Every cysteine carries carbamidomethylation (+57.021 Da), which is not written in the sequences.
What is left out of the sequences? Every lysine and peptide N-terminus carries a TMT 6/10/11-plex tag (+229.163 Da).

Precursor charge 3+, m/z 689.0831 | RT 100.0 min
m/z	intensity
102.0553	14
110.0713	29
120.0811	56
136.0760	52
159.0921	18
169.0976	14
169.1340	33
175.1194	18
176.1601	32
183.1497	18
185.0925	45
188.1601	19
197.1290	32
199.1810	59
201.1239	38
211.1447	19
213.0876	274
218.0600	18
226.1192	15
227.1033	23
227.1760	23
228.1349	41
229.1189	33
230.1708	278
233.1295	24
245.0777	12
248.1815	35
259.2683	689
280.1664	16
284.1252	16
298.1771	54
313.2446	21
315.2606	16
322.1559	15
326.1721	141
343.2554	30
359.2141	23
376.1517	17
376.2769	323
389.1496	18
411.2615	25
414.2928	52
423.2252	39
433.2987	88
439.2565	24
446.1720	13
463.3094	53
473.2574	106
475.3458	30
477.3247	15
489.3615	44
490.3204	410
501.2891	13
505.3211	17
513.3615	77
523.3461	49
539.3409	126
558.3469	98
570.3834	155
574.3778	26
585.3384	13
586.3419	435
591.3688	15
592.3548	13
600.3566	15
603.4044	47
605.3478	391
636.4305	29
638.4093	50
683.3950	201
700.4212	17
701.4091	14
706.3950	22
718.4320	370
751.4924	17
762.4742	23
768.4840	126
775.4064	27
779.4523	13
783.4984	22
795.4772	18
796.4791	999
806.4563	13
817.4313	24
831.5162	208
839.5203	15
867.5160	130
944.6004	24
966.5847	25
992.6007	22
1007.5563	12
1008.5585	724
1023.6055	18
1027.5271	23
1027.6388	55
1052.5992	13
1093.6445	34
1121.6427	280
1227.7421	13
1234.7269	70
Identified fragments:
  376.2769 y1 +K
  433.2987 y2 +G
  490.3204 y3 +G
  605.3478 y4 +D
  718.4320 y5 +I
  831.5162 y6 +I
  944.6004 y7 +I
  359.2141 b1 +E
  473.2574 b2 +N
  586.3419 b3 +L
  683.3950 b4 +P
  796.4791 b5 +L
  1008.5585 b7 +PD
  1121.6427 b8 +L
  1234.7269 b9 +I
  700.4212 y5-H2O
  701.4091 y5-NH3
  779.4523 b5-NH3
  558.3469 a3
  768.4840 a5
  1093.6445 a8
  183.1497 int(LP-CO)
  185.0925 int(PD-CO)
  199.1810 int(LI-CO)
  201.1239 int(DL-CO)
  211.1447 int(LP)
  213.0876 int(PD)
  227.1760 int(LI)
  228.1349 int(NL)
  229.1189 int(DL)
  326.1721 int(LPD)
  423.2252 int(PLPD)
  439.2565 int(LPDL)
  102.0553 imm. E
  230.1708 intact tag
Putative peptide: ENLPLPDLIIIDGGK (0.99)
Modified residues: only the fixed ones | Elemental formula: C89[13C]8H163N19[15N]2O27 | Error: +1.9 ppm | Explained intensity: 69% | Cleavages seen: 13 of 14 | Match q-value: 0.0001

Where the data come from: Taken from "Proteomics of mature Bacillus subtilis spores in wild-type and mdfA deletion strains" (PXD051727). Taxonomy: Bacillus subtilis PY79. Spores lysed in 8 M urea, reduced with TCEP, alkylated with chloroacetamide, digested with LysC and trypsin, C18 desalted, TMT10plex labelled, high-pH reversed-phase fractionated into 8 fractions; nano-UPLC C18 with Orbitrap Fusion Lumos HCD data-dependent acquisition. Conditions of this sample: strain: PY79; material: mature spores; extract: high pH reversed-phase peptide fraction; fraction: 4. The protein sample was treated with trypsin for digestion.